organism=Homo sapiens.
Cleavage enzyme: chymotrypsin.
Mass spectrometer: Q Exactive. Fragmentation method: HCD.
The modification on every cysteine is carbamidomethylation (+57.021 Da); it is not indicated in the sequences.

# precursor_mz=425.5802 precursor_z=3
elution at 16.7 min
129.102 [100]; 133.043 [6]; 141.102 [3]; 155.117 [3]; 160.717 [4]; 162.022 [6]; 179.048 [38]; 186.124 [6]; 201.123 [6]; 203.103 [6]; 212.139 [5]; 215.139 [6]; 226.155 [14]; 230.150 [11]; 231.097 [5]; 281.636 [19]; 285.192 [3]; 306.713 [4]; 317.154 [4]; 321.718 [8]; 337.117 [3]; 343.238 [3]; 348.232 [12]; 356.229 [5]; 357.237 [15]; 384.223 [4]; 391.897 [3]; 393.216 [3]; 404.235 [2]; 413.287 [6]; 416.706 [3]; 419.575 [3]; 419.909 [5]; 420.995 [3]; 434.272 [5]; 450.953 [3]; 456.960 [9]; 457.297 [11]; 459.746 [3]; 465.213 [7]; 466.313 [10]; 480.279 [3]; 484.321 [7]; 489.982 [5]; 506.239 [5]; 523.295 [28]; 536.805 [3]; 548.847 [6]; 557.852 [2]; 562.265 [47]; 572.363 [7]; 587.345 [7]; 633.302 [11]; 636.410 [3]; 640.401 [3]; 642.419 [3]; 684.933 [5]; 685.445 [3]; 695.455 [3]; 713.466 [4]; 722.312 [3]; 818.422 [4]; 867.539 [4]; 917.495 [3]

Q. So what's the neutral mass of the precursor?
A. By the relation M = (m/z − 1.00728) × 3, M is 1273.719 Da.

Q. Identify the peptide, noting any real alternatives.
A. TKKVGKAPKSAC
P(correct): 99%

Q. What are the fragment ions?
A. 133.043 imm C(cam), 179.048 y1, 186.124 int(GK), 212.139 b2-H2O, 226.155 int(PK), 230.150 b2, 281.636 y5++, 285.192 int(KVG), 317.154 y6++, 321.718 b6++, 337.117 y3, 348.232 b7-H2O++, 356.229 int(VGKA), 357.237 b7++, 384.223 int(APKS), 391.897 y11+++, 413.287 int(KKVG), 419.575 precursor-H2O+++, 419.909 precursor-H2O+++ isotope, 465.213 y4, 523.295 y10++, 548.847 b11++, 562.265 y5, 587.345 y11++, 633.302 y6, 695.455 b7-H2O, 713.466 b7, 818.422 y8, 917.495 y9